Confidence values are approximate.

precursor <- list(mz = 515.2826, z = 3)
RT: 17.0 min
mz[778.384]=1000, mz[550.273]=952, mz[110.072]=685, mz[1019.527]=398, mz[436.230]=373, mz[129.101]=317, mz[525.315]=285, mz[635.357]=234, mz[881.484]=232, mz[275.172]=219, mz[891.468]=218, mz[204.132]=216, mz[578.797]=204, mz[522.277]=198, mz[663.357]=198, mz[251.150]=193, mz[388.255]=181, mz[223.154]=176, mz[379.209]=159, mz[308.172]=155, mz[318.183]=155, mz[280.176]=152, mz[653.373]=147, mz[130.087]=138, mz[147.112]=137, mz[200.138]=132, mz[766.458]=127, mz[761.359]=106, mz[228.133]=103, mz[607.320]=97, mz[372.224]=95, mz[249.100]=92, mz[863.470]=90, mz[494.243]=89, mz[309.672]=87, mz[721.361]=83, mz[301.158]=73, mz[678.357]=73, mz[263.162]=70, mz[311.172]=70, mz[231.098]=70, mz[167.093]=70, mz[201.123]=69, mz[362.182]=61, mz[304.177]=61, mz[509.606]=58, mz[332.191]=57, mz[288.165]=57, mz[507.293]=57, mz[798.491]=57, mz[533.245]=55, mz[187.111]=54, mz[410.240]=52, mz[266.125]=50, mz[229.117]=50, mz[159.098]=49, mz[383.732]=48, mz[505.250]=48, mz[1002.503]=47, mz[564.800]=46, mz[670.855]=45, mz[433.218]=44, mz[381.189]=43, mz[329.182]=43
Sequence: [+57.0215]-HIQNIDIQHLAGK
Reliability: tentative, 40%
Alternative assignments: H[+57.0215]IQNIDIQHLAGK (speculative, 25%)
The site of the modification is ambiguous.
Annotation (top candidate):
mz[778.384]=1000 = b_6, mz[550.273]=952 = b_4, mz[110.072]=685 = immonium H, mz[1019.527]=398 = b_8, mz[436.230]=373 = b_3, mz[129.101]=317 = y_1-H2O, mz[525.315]=285 = y_5, mz[635.357]=234 = unassigned, mz[881.484]=232 = y_8, mz[275.172]=219 = y_3, mz[891.468]=218 = b_7, mz[204.132]=216 = y_2, mz[578.797]=204 = b_9++, mz[522.277]=198 = a_4, mz[663.357]=198 = b_5, mz[251.150]=193 = internal HL, mz[388.255]=181 = y_4, mz[223.154]=176 = internal HL-CO, mz[379.209]=159 = internal IQH, mz[308.172]=155 = b_2, mz[318.183]=155 = unassigned, mz[280.176]=152 = a_2, mz[653.373]=147 = y_6, mz[130.087]=138 = y_1-NH3, mz[147.112]=137 = y_1, mz[200.138]=132 = internal NI-CO, mz[766.458]=127 = y_7, mz[761.359]=106 = b_6-NH3, mz[228.133]=103 = internal NI, mz[607.320]=97 = unassigned, mz[372.224]=95 = unassigned, mz[249.100]=92 = unassigned, mz[863.470]=90 = y_8-H2O, mz[494.243]=89 = unassigned, mz[309.672]=87 = unassigned, mz[721.361]=83 = unassigned, mz[301.158]=73 = unassigned, mz[678.357]=73 = unassigned, mz[263.162]=70 = y_5++, mz[311.172]=70 = unassigned, mz[231.098]=70 = unassigned, mz[167.093]=70 = a_1, mz[201.123]=69 = internal ID-CO, mz[362.182]=61 = unassigned, mz[304.177]=61 = unassigned, mz[509.606]=58 = p-NH3+++, mz[332.191]=57 = unassigned, mz[288.165]=57 = unassigned, mz[507.293]=57 = unassigned, mz[798.491]=57 = unassigned, mz[533.245]=55 = b_4-NH3, mz[187.111]=54 = y_2-NH3, mz[410.240]=52 = unassigned, mz[266.125]=50 = internal QH, mz[229.117]=50 = internal ID, mz[159.098]=49 = unassigned, mz[383.732]=48 = y_7++, mz[505.250]=48 = unassigned, mz[1002.503]=47 = b_8-NH3, mz[564.800]=46 = unassigned, mz[670.855]=45 = b_11++, mz[433.218]=44 = unassigned, mz[381.189]=43 = unassigned, mz[329.182]=43 = unassigned

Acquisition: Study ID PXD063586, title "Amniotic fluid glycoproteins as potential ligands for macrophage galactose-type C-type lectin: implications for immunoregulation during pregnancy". Source organism: Homo sapiens. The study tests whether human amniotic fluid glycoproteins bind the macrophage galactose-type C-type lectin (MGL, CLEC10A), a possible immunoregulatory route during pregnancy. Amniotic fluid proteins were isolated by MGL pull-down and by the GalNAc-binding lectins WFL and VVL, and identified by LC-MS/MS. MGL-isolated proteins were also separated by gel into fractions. Protease for the digest: trypsin. The instrument was Orbitrap Exploris 480.